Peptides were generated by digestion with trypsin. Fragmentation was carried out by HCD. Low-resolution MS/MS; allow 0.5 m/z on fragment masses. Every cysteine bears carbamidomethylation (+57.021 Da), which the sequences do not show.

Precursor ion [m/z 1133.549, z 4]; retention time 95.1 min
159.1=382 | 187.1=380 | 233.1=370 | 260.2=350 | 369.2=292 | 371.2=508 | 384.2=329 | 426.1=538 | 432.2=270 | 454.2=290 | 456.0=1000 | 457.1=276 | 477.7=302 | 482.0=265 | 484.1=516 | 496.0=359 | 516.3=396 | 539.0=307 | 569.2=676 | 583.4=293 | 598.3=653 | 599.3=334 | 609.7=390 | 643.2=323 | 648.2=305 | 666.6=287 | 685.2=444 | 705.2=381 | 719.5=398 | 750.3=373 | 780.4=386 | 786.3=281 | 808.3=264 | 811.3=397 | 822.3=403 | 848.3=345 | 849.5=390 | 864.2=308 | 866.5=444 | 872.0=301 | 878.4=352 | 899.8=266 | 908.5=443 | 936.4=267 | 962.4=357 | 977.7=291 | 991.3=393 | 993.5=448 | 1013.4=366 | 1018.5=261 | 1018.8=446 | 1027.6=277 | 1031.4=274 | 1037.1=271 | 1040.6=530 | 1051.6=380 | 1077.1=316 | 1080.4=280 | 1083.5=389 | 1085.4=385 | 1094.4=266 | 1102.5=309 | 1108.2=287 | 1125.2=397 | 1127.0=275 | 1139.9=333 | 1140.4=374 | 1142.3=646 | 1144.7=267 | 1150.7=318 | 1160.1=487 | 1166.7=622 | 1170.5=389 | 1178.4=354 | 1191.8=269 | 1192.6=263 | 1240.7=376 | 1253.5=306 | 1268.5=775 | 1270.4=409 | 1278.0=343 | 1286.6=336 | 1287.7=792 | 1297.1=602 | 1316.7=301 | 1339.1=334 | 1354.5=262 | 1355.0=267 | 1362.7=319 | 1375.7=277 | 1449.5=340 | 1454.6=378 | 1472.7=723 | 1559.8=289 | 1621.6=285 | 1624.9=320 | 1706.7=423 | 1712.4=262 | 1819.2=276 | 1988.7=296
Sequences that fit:
#1 (+43.01)-DTLTISGKPEVTCVVVDVGQDDPEVQFSWFVDNVEVHTAR - 35%
Neutral mass: 4530.167 Da
Annotated peaks:
| m/z | ion |
|---|---|
| 1268.5 | b12-NH3 or y11-H2O |
| 1472.7 | y12 |
| 569.2 | b5-H2O |
| 484.1 | y4 |
| 1706.7 | y14 |
| 822.3 | b15²⁺ |
| 811.3 | y7 |
| 780.4 | y13²⁺ |
| 1085.4 | b10 |
| 159.1 | immonium W |
| 1286.6 | y11 |
| 643.2 | b12²⁺ |
| 872.0 | b16²⁺ |
| 583.4 | y5 |
| 1559.8 | y13 |
| 1080.4 | y18²⁺ |
| 1192.6 | y31³⁺ |